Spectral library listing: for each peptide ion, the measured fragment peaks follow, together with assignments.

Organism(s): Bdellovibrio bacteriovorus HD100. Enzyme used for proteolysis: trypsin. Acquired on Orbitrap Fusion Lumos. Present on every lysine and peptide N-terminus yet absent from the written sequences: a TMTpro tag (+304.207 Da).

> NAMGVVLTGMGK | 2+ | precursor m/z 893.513
1760.353(13) 1641.758(12) 1631.908(24)
1626.888(72) 1625.887(41) 1155.918(15)
1010.598(14) 993.722(11) 989.576(22) [b7]
911.540(22) 910.537(15) [y6] 876.494(44) [b6]
851.837(12) 805.211(12) 797.448(22) [y5]
777.425(45) [b5] 715.589(14) 696.402(35) [y4]
695.193(11) 678.356(30) [b4] 633.309(12)
622.336(13) 508.342(34) [y2] 490.294(25) [b2]
419.256(23) [b1] 388.290(11) 305.214(23) [intact tag]
287.936(10) 280.467(11) 227.087(9)
226.829(100) 226.813(64)
Conf.: high